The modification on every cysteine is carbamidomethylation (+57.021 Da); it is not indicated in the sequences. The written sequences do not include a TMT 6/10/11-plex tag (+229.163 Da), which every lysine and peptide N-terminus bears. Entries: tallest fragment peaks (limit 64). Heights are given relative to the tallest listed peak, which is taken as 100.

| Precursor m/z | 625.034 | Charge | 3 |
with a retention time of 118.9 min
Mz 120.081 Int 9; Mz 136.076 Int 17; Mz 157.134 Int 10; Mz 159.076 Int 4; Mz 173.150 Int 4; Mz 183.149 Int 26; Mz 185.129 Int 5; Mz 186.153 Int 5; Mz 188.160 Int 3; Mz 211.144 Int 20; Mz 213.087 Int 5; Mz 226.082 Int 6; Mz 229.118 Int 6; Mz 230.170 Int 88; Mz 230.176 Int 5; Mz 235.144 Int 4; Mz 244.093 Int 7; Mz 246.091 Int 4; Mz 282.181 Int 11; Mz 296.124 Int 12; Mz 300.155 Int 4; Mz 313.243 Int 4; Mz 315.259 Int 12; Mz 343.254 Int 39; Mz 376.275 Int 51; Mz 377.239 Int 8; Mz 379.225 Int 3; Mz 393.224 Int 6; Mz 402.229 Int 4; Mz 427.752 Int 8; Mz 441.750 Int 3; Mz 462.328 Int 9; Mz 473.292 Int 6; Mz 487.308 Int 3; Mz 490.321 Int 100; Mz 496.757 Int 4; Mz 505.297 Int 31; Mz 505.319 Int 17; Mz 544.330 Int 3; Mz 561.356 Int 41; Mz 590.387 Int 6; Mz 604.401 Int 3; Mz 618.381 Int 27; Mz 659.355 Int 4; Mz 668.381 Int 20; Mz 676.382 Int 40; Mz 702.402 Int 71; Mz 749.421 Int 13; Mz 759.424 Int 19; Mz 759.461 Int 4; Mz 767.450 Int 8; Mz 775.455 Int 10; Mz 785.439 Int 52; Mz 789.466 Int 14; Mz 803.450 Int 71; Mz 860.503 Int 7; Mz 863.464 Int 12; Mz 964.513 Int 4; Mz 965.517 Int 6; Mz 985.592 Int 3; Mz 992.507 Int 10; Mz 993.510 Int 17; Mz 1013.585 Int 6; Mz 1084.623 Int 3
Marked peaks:
376.275	y1 +K
561.356	y3 +AN
676.382	y4 +D
789.466	y5 +L
860.503	y6 +A
343.254	b1 +L
490.321	b2 +F
702.402	b4 +PD
803.450	b5 +T
1013.585	b7 +PL
1084.623	b8 +A
473.292	y2-NH3
544.330	y3-NH3
659.355	y4-NH3
785.439	b5-H2O
315.259	a1
462.328	a2
775.455	a5
985.592	a7
157.134	internal LA-CO
183.149	internal PL-CO
185.129	internal LA
211.144	internal PL
213.087	internal PD
229.118	internal LD
282.181	internal PLA
300.155	internal ALD
120.081	immonium F
230.170	tag ion
Possible peptides:
1) LFPDTPLALDANK (0.99)
Monoisotopic mass: 1872.0762 Da
Bond coverage: 9 of 12
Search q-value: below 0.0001
Stretches of unproven order: P3-D4, P6-L7, A11-N12

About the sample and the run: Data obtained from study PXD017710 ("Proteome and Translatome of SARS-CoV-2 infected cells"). Organism of origin: Homo sapiens. Sample details: run type: fraction series; material: cells; fraction: 6. The peptides come from proteins digested with trypsin. Instrument used: Q Exactive HF. Fragmentation used: HCD.